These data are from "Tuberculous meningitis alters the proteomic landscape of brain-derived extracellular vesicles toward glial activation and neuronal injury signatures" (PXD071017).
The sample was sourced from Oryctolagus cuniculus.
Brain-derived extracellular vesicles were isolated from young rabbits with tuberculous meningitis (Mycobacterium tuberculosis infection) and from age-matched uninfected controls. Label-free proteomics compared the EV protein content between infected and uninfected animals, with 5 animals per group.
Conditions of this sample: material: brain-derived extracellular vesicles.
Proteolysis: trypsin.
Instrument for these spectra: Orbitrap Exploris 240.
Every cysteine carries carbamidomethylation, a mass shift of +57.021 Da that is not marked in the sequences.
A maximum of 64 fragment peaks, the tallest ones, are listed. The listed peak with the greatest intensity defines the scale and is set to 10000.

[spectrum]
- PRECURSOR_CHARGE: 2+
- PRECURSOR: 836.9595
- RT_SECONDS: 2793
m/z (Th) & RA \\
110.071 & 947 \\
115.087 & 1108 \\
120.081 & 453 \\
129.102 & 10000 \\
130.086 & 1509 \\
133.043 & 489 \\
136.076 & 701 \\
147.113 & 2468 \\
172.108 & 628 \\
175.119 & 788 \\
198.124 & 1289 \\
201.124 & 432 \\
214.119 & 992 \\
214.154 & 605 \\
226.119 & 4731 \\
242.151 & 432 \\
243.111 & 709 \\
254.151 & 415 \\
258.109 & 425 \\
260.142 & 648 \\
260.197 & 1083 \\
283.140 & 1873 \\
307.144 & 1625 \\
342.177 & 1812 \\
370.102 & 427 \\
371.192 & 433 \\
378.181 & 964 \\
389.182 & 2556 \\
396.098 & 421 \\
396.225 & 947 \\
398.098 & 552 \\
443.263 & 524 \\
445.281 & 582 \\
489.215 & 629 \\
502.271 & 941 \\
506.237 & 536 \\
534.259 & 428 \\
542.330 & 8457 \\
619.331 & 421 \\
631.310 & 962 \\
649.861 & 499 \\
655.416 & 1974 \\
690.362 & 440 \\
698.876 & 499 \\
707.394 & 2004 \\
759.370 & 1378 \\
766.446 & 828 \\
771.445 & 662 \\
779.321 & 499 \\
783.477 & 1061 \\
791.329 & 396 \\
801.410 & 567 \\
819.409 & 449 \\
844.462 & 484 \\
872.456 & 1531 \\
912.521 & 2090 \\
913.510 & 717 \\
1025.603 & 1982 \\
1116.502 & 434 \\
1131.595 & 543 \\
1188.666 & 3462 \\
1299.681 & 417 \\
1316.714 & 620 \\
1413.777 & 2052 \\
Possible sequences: {"MKPQYLEQLPGQLK": "firm, 99%"}
Molecular formula: C76H125N19O21S; Calculated mass: 1671.9018 Da; Matched intensity: 75%; Cleavages seen: 12 of 13; From protein: Glutathione S-transferase (GSTM3, G1SXQ0); Residues: 181-194; Precursor neutral mass: 1671.904 Da
Annotation:
mz,ion
147.113,y1
260.197,y2
445.281,y4
542.330,y5
655.416,y6
783.477,y7
912.521,y8
1025.603,y9
1188.666,y10
1316.714,y11
1413.777,y12
707.394,y12++
771.445,y13++
260.142,b2
1131.595,b9
129.102,y1-H2O
130.086,y1-NH3
766.446,y7-NH3
1299.681,y11-NH3
649.861,y11-H2O++
698.876,y12-NH3++
198.124,int(PQ-CO)
214.154,int(QL-CO)
226.119,int(PQ)
242.151,int(QL)
258.109,int(EQ)
283.140,int(PGQ)
371.192,int(LEQ)
389.182,int(PQY)
396.225,int(QLPG)
502.271,int(PQYL)
534.259,int(QYLE)
631.310,int(PQYLE)
759.370,int(PQYLEQ)
136.076,immonium Y